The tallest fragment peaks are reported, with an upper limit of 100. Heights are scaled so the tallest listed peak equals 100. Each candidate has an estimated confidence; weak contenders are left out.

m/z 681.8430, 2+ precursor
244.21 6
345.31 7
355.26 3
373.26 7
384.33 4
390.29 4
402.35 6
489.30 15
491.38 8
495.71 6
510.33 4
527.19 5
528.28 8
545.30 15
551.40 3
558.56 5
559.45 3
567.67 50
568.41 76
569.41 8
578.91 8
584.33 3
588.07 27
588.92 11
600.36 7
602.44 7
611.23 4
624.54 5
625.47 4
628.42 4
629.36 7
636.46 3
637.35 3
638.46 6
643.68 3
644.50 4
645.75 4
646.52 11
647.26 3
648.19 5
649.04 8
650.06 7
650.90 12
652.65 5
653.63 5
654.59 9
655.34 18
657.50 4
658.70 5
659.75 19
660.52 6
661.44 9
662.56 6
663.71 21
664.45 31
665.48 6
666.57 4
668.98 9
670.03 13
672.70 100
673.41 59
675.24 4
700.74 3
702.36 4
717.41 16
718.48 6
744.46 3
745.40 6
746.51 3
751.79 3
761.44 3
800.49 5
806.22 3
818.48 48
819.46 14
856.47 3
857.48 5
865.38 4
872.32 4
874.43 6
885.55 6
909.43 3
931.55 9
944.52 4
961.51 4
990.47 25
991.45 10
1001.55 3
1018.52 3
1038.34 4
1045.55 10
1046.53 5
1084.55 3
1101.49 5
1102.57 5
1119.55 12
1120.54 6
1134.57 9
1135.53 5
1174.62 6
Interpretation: STENLTDLSGTPK
Confidence: firm, 99%
Other contenders: none in contention
Mods: none
Chemical formula: C56H95N15O24
Theoretical neutral mass: 1361.6674 Da
Precursor error: +2.9 ppm
Explained intensity: 40%
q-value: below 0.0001
Protein: Dynactin subunit 1 (A0A8W8INB7)
Position in protein: 114-126
Protein's organism: Magallana gigas
Observed mass: 1361.671 Da
Fragment ions:
- y2, 244.21
- y3, 345.31
- y4, 402.35
- y5, 489.30
- b5-18, 527.19
- b5-17, 528.28
- b5, 545.30
- y6-18, 584.33
- y11^2, 588.07
- y6, 602.44
- b6-18, 628.42
- parent-18^2, 672.70
- y7, 717.41
- y7 M+1, 718.48
- b7, 761.44
- y8-18, 800.49
- y8, 818.48
- y8 M+1, 819.46
- b8-18, 856.47
- b8-17, 857.48
- b8, 874.43
- y9, 931.55
- b9-17, 944.52
- b9, 961.51
- a10, 990.47
- b10-17, 1001.55
- b10, 1018.52
- y10, 1045.55
- y10 M+1, 1046.53
- b11-18, 1101.49
- b11, 1119.55
- b11 M+1, 1120.54
- y11, 1174.62

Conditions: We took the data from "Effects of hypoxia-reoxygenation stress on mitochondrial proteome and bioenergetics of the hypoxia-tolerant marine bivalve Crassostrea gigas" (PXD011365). Organism: Magallana gigas. Sample conditions: material: gill mitochondria; extract: phosphoprotein-enriched mitochondrial proteins. The digest was prepared with trypsin. The fragment scans are low resolution (about ±0.5 m/z).